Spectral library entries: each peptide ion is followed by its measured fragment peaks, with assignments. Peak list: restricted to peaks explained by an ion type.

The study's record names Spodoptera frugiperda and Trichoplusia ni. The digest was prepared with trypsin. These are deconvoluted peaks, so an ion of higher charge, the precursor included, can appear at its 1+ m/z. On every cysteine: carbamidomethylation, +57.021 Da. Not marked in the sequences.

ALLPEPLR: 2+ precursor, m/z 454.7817
157.1336 / 43 a2; 158.0926 / 5 y1-NH3; 175.1191 / 31 y1; 183.1495 / 6 internal-LP-CO
185.1286 / 40 b2; 199.1077 / 10 internal-PE-CO; 211.1443 / 5 internal-LP; 227.1023 / 10 internal-PE
271.1747 / 4 y2-NH3; 288.2030 / 36 y2; 368.2296 / 10 y3-NH3; 385.2556 / 43 y3
514.2994 / 5 y4; 611.3511 / 100 y5; 724.4349 / 11 y6
How sure: 99%

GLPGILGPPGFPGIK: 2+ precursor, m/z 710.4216
120.0809 / 35 immonium F; 129.1026 / 19 y1-H2O; 130.0861 / 12 y1-NH3; 143.1180 / 13 a2
147.1127 / 20 y1; 155.0815 / 50 internal-PG; 171.1125 / 8 b2; 240.1709 / 19 a3
268.1656 / 77 b3; 325.1871 / 22 b4; 381.2489 / 15 internal-LPGI; 410.2760 / 36 a5
414.2715 / 55 y4; 438.2715 / 33 b5; 715.4142 / 8 y7; 812.4680 / 71 y8
869.4906 / 100 y9; 982.5773 / 56 y10; 1152.6781 / 8 y12; 1249.7324 / 43 y13
How sure: 99%